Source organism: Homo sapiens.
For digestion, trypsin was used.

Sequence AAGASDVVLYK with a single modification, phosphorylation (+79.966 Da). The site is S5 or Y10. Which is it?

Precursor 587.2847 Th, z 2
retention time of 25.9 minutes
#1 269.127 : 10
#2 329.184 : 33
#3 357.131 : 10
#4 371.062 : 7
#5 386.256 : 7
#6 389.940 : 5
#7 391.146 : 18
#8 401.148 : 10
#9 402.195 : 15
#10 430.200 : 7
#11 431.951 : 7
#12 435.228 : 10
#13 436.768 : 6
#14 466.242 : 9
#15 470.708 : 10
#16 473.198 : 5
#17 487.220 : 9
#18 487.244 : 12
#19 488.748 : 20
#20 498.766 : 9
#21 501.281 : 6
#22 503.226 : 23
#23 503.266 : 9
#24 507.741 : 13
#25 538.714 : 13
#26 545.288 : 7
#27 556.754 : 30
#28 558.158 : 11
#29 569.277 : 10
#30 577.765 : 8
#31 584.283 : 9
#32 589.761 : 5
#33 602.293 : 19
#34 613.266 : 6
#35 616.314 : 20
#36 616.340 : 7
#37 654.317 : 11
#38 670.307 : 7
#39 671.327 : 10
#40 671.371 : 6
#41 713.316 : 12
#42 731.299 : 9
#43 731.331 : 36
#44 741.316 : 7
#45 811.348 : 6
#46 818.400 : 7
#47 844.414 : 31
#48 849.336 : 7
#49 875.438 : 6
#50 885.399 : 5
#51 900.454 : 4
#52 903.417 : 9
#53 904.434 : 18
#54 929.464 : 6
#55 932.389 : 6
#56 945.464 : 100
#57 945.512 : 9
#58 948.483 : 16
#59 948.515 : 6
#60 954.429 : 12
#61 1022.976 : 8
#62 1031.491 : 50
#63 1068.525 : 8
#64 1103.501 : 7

The peptide is AAGASDVVLY(+79.97)K; the site is Y10. Checked against y3 at 503.226, y4 at 602.293 and b8 at 671.327: Y10 fits, no fit for S5.

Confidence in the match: very strong
Ions assigned:
503.226: y3
602.293: y4
903.417: y7
1031.491: y9
473.198: b6
671.327: b8
584.283: y4-H2O
885.399: y7-H2O